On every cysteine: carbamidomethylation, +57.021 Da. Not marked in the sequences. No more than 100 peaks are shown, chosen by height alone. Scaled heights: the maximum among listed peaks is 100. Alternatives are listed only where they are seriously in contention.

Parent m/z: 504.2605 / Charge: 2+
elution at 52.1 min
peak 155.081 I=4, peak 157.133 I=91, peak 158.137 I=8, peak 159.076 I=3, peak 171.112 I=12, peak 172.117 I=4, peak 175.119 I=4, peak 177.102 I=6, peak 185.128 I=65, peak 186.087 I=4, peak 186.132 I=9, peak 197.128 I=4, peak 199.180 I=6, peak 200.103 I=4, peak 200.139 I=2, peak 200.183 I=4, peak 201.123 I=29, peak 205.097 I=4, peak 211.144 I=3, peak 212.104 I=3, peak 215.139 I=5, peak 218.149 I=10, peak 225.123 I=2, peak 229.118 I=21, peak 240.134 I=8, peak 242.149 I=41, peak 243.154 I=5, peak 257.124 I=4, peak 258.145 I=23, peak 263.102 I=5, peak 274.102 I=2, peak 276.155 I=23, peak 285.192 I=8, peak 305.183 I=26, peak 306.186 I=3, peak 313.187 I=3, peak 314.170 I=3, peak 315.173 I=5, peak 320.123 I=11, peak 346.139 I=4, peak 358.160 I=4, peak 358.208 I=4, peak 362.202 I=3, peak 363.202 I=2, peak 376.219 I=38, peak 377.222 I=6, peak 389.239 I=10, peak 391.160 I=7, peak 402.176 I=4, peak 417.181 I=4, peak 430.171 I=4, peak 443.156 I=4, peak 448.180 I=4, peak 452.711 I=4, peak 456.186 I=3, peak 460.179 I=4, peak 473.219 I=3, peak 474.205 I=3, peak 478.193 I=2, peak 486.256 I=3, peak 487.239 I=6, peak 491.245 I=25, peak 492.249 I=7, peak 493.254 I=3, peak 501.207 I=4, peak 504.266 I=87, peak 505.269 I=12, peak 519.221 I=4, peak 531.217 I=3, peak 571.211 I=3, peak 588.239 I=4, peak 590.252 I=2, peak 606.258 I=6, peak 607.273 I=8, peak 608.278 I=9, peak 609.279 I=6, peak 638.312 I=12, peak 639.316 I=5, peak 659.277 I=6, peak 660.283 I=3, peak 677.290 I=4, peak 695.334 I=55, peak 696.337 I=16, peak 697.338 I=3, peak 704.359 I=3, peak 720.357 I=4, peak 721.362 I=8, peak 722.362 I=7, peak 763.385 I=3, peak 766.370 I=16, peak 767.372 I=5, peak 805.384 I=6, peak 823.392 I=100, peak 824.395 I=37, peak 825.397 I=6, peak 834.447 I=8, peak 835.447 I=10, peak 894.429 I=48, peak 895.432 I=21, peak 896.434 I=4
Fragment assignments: y2 = 218.149, y3 = 305.183, y4 = 376.219, y5 = 491.245, y6 = 638.312, y7 = 695.334, y8 = 766.370, y9 = 823.392, y10 = 894.429, b2 = 185.128, b3 = 242.149, b4 = 313.187, y2-18 = 200.139, y2-17 = 201.123, y4-18 = 358.208, y9-18 = 805.384, a2 = 157.133, a4 = 285.192, int(AS) = 159.076, int(GF-28) = 177.102, int(GAG) = 186.087, int(AGA) = 200.103, int(GF) = 205.097, int(AGAG) = 257.124, int(FD) = 263.102, int(DAS) = 274.102, int(GFD) = 320.123, int(AGFD) = 391.160, a2 isotope = 158.137, b2 isotope = 186.132, b3 isotope = 243.154, y3 isotope = 306.186, y4 isotope = 377.222, y5 isotope = 492.249, y5 2nd isotope = 493.254, y6 isotope = 639.316, y7 isotope = 696.337, y7 2nd isotope = 697.338, y8 isotope = 767.372, y9 isotope = 824.395, y9 2nd isotope = 825.397, y10 isotope = 895.432, y10 2nd isotope = 896.434
Best candidate: LAGAGFDASAK, almost certain
Calculated mass: 1006.5084 Da; Bonds covered: 9 of 10; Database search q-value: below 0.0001; From protein: Sterol carrier family protein (SPO1415, Q5LTJ9); Protein positions: 16-26; Precursor neutral mass: 1006.506 Da

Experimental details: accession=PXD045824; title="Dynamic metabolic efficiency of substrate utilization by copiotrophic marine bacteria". Organisms in this study: Alteromonas macleodii and Ruegeria pomeroyi DSS-3. Proteolysis: trypsin. The instrument in this experiment was Orbitrap Fusion.